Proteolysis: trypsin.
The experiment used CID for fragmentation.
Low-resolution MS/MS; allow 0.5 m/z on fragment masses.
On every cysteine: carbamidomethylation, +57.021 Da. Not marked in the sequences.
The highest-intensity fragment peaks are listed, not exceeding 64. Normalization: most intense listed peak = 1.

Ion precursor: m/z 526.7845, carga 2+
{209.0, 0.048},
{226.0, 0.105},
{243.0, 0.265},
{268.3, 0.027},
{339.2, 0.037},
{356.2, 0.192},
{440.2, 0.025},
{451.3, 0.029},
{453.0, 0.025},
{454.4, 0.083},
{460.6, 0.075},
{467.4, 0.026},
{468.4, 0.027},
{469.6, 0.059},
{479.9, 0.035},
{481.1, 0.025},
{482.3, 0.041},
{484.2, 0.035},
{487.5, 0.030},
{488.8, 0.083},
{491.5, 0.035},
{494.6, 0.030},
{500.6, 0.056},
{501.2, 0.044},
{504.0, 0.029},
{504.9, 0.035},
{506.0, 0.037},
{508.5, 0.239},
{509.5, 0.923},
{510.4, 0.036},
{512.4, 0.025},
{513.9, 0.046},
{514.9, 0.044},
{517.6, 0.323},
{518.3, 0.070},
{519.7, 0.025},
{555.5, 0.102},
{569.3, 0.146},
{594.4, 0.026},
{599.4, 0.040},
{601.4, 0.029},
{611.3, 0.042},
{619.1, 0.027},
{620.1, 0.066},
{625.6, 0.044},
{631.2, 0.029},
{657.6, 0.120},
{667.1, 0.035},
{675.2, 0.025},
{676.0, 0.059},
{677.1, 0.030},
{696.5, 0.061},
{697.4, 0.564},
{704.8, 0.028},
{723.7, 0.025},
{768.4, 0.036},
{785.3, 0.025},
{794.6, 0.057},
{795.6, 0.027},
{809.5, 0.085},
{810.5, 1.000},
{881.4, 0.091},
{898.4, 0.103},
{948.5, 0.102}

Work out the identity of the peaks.
268.3 (y2); 454.4 (y3); 569.3 (y4); 697.4 (y5); 810.5 (y6); 243.0 (b2); 356.2 (b3); 484.2 (b4); 599.4 (b5); 785.3 (b6); 898.4 (b7); 226.0 (b2-NH3); 339.2 (b3-NH3); 768.4 (b6-NH3); 881.4 (b7-NH3); 517.6 (precursor-H2O++)

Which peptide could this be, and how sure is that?
NQIQDWIK(+8.01) 99%